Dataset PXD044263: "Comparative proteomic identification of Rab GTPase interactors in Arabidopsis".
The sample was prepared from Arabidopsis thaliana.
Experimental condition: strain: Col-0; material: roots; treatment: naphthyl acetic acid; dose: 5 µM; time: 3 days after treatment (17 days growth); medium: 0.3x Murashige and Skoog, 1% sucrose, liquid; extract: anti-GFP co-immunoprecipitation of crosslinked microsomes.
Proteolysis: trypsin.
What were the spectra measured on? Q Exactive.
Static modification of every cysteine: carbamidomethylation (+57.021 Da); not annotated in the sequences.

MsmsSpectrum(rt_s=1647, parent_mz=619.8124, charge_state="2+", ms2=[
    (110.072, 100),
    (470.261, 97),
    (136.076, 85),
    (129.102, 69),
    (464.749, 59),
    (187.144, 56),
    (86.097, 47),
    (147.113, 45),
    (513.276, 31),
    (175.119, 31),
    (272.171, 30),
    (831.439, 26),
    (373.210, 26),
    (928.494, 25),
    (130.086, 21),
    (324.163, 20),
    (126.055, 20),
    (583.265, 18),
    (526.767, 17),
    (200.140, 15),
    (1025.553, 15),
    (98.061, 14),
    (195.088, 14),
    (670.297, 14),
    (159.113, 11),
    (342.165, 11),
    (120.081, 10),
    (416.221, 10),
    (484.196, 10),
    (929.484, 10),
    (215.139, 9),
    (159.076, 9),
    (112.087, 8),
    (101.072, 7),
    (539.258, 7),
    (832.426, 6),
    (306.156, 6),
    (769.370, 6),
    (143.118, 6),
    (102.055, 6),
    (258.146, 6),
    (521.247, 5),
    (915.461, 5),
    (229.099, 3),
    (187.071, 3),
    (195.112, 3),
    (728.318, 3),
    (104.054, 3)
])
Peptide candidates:
* SVHGSAMVPPEK - 99%
Modifications: none
Matched intensity: 44%
Bonds covered: 7 of 11
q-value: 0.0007
Species: Arabidopsis thaliana
Measured neutral mass: 1237.610 Da
Peak labels: 110.07 -> imm. H, 470.26 -> y4, 129.10 -> y1-H2O, 147.11 -> y1, 373.21 -> y3, 130.09 -> y1-NH3, 324.16 -> b3, 526.77 -> y10++, 670.30 -> b7, 159.11 -> a2, 539.26 -> b6, 306.16 -> b3-H2O, 769.37 -> b8, 102.06 -> imm. E, 258.15 -> y2-H2O, 521.25 -> b6-H2O, 915.46 -> y9, 104.05 -> imm. M